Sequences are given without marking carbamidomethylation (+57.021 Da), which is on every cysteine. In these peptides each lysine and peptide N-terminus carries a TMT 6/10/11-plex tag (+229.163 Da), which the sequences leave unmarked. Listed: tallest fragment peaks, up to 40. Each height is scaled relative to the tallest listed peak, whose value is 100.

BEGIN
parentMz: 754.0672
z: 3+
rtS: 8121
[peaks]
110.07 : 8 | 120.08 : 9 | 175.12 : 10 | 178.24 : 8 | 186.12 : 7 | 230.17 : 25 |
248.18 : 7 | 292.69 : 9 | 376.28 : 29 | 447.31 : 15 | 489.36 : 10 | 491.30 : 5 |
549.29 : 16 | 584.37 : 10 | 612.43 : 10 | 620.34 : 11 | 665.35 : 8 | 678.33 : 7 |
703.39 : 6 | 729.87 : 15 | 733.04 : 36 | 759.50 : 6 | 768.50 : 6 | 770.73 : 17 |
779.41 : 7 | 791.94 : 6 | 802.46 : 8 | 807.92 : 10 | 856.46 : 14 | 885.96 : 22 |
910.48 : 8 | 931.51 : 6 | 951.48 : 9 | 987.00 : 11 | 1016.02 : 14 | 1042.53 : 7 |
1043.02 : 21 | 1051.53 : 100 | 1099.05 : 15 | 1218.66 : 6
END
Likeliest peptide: GFDEYMKEVGVGMALR (0.99)
Modified residues: only the fixed ones
Theoretical neutral mass: 2259.1797 Da
Precursor error: +0.0 ppm
Precursor neutral mass: 2259.180 Da
Order not fixed by the main ion series: G1-D3, Y5-K7, V11-G12
Explained peaks: 230.17 whole tag, 885.96 b(12)++, 549.29 b(3), 729.87 b(8)++, 856.46 y(13)++, 987.00 b(14)++, 175.12 y(1), 807.92 b(10)++, 120.08 immonium F, 951.48 b(13)++, 802.46 y(8), 665.35 b(7)++, 779.41 b(9)++, 678.33 b(4), 703.39 y(7), 931.51 y(9), 791.94 y(12)++

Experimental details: Species: Felis catus. Sample details: material: kidney medulla. The proteins had been digested by trypsin. Measurements were performed with Orbitrap Fusion Lumos as the instrument.